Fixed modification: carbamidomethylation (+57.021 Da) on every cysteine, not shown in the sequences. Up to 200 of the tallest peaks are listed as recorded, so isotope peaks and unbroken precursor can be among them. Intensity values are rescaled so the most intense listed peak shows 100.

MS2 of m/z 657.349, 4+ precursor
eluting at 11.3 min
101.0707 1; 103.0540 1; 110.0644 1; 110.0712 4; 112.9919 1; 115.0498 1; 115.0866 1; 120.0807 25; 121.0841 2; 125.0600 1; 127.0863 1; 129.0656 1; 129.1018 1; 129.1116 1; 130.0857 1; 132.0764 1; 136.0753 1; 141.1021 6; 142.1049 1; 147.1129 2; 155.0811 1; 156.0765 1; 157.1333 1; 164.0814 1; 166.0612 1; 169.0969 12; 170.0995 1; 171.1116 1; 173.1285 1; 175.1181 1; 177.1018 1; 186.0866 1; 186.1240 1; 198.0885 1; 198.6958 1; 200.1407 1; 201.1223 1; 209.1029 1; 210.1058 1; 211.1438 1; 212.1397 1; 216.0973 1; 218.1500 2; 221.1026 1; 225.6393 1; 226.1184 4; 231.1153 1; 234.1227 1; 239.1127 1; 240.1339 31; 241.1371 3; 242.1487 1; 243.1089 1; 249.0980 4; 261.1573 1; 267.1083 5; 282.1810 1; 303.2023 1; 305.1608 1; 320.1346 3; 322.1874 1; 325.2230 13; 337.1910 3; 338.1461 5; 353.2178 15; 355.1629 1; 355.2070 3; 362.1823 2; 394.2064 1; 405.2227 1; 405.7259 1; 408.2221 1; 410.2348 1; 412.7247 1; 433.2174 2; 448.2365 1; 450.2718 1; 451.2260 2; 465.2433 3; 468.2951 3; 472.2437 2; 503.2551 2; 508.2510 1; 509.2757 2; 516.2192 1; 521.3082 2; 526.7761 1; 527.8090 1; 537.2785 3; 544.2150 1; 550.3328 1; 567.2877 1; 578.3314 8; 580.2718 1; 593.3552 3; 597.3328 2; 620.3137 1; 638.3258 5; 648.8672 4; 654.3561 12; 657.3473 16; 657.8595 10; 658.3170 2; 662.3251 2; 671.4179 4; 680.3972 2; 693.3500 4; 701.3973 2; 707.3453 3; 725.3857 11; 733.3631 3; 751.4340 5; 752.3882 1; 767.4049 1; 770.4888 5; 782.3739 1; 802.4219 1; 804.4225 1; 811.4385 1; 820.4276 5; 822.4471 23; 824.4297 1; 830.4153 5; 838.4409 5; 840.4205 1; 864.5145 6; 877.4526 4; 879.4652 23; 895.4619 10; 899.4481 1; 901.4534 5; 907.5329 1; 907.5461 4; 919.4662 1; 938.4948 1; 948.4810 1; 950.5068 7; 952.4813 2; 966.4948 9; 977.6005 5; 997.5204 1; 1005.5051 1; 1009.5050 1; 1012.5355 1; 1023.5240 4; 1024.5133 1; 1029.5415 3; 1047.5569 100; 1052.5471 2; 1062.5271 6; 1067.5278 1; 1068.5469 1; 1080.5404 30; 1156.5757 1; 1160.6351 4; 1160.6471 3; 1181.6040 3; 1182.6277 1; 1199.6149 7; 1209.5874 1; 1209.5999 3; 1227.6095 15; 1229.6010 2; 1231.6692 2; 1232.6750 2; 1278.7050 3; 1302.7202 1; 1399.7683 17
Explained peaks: 147.11 y1 | 218.15 y2 | 355.21 y3 | 468.30 y4 | 597.33 y5 | 654.36 y6 | 725.39 y7 | 822.45 y8 | 879.47 y9 | 950.51 y10 | 1047.56 y11 | 1160.65 y12 | 1231.67 y13 | 1302.72 y14 | 1399.77 y15 | 802.42 y17 2+ | 804.42 y26 3+ | 129.07 b2 | 216.10 b3 | 537.28 b6 | 638.33 b7 | 838.44 b9 | 895.46 b10 | 448.24 b10 2+ | 966.49 b11 | 1023.52 b12 | 1080.54 b13 | 1227.61 b14 | 129.10 y1-H2O | 130.09 y1-NH3 | 200.14 y2-H2O | 201.12 y2-NH3 | 1029.54 y11-H2O | 198.09 b3-H2O | 620.31 b7-H2O | 707.35 b8-H2O | 820.43 b9-H2O | 877.45 b10-H2O | 948.48 b11-H2O | 1005.51 b12-H2O | 503.26 b12-H2O 2+ | 1062.53 b13-H2O | 1209.60 b14-H2O | 101.07 a2 | 1052.55 a13 | 1199.61 a14 | 657.35 precursor 4+ | 115.05 int(GG) | 127.09 int(GP-CO) | 141.10 int(PA-CO) | 155.08 int(GP) | 169.10 int(PA) | 171.11 int(LG) | 186.09 int(GAG) | 209.10 int(AH) | 211.14 int(LP) | 221.10 int(HT-H2O) | 226.12 int(PAG) | 239.11 int(HT) | 240.13 int(PAA) | 242.15 int(LGA) | 243.11 int(GAGG) | 282.18 int(ALP) | 322.19 int(LAH) | 353.22 int(PAAL) | 355.16 int(PAGE) | 394.21 int(PAGPA) | 450.27 int(PAALP) | 451.23 int(ELHA) | 521.31 int(PAALPA) | 110.07 H immonium | 120.08 F immonium | 121.08 F immonium M+1 | 142.10 int(PA-CO) M+1 | 170.10 int(PA) M+1 | 210.11 int(AH) M+1 | 241.14 int(PAA) M+1 | 1232.68 y13 M+1
Peptide candidates:
1) AGSLAHTSLGAGGFPAALPAGPAGELHAK [0.99]
Modified residues: none; Matched intensity: 73%; Measured neutral mass: 2625.367 Da; Order not shown by the fragments: A1-G2, L4-H6, S8-L9

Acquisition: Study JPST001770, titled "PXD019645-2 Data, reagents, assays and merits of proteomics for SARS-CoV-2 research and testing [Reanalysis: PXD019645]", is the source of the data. For digestion, trypsin was used. MS/MS acquired on Orbitrap Fusion Lumos.